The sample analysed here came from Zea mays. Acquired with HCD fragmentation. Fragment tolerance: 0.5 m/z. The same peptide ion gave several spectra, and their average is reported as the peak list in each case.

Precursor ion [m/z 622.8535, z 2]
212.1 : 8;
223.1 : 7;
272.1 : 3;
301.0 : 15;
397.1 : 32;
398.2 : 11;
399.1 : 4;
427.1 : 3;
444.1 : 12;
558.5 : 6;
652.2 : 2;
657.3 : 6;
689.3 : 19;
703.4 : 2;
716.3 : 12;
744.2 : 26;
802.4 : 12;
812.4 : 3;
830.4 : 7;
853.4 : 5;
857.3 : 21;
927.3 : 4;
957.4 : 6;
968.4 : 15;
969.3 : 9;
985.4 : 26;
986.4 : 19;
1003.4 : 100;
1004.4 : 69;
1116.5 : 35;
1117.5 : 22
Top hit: KISNIEYHLK
Estimated confidence: confident
Matched intensity: 74%
Stretches of unproven order: S3-N4, E6-Y7, L9-K10
Explained peaks: {"a(3)": 301.0, "y(3)": 397.1, "y(3) M+1": 398.2, "a(6)": 657.3, "y(5)": 689.3, "y(6)": 802.4, "b(7)-H2O": 830.4, "a(8)": 957.4, "b(8)-NH3": 968.4, "b(8)-NH3 M+1": 969.3, "b(8)": 985.4, "y(8)": 1003.4, "y(8) M+1": 1004.4, "y(9)": 1116.5, "y(9) M+1": 1117.5}